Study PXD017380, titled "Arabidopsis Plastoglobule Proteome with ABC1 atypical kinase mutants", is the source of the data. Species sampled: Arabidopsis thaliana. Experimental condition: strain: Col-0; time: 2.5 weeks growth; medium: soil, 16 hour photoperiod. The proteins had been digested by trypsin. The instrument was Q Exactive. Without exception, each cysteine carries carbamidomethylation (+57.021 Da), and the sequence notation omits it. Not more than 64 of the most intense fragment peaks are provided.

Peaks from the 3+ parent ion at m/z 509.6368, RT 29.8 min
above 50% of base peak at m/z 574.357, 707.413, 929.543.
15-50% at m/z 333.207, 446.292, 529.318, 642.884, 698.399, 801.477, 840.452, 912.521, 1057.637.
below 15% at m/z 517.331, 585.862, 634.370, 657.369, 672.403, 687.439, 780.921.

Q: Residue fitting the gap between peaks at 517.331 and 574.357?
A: The step is 57.026; glycine (G) has residue mass 57.021 and matches it.

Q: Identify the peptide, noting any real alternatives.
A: IENLKQNIGALSVK
Posterior probability: 99%
Alternative assignments: n/a

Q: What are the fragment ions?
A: 333.207 (y3) | 446.292 (y4) | 517.331 (y5) | 529.318 (y10(2+)) | 574.357 (y6) | 585.862 (y11(2+)) | 634.370 (y12-NH3(2+)) | 642.884 (y12(2+)) | 687.439 (y7) | 698.399 (y13-H2O(2+)) | 707.413 (y13(2+)) | 801.477 (y8) | 840.452 (b7) | 912.521 (y9-NH3) | 929.543 (y9) | 1057.637 (y10)

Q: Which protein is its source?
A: Probable aldo-keto reductase 4 (At1g60710, Q93ZN2), residues 288 to 301 (shared; other genes: 1).

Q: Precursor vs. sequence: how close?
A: With a calculated m/z of 509.6349, the error comes to +3.8 ppm.

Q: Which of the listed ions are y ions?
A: y3, y4, y5, y6, y7, y8, y9, y10, y11, y12 and y13.